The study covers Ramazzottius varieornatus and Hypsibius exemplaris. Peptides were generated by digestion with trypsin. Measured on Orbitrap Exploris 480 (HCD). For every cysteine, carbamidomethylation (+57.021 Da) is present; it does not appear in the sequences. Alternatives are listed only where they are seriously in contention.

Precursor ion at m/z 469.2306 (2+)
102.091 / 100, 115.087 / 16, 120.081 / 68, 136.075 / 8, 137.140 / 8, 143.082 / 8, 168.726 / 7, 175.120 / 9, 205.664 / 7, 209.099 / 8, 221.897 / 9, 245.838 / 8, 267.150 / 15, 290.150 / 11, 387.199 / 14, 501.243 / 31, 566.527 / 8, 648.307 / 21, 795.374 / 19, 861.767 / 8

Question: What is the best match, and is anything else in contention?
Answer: AAFFNPDR (confidence 99%)

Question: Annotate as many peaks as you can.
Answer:
- 175.120: y1
- 387.199: y3
- 501.243: y4
- 795.374: y6
- 143.082: b2
- 290.150: b3
- 648.307: b6
- 115.087: a2
- 120.081: imm(F)

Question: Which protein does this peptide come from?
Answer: UV excision repair protein RAD23 (BV898_03001, A0A1W0X607, Hypsibius exemplaris), residues 166 to 173.

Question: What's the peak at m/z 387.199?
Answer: The annotation at m/z 387.199 is y3, which stands for the last 3 residues (PDR), charge 1+.

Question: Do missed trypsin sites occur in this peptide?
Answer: The peptide contains none.

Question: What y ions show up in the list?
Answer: y1, y3, y4 and y6.